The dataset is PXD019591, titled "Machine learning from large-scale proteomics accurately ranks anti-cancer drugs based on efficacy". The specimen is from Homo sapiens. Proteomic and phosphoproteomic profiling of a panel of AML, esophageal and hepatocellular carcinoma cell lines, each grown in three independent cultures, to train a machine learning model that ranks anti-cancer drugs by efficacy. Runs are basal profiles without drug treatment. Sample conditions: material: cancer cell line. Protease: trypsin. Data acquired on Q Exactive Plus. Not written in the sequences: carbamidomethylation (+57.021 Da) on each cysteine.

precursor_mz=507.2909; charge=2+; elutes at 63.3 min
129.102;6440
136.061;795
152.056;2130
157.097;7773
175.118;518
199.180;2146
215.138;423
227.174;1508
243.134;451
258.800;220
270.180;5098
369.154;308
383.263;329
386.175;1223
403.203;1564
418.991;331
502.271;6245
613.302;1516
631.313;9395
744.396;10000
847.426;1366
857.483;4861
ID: (carb)-ILLEVNNR (90%)
Mass error: +0.7 ppm | Explained intensity: 92% | Backbone bonds with an ion: 6 of 7 | Protein: Actin-related protein 2/3 complex subunit 2 (ARPC2, O15144) | Residues: 2-9
Annotated peaks: 175.118 y1 +R, 403.203 y3 +NN, 502.271 y4 +V, 631.313 y5 +E, 744.396 y6 +L, 857.483 y7 +L, 157.097 b1 +(carb)-I, 270.180 b2 +L, 383.263 b3 +L, 386.175 y3-NH3, 613.302 y5-H2O, 129.102 a1, 199.180 internal LL-CO, 215.138 internal LE-CO, 227.174 internal LL, 243.134 internal LE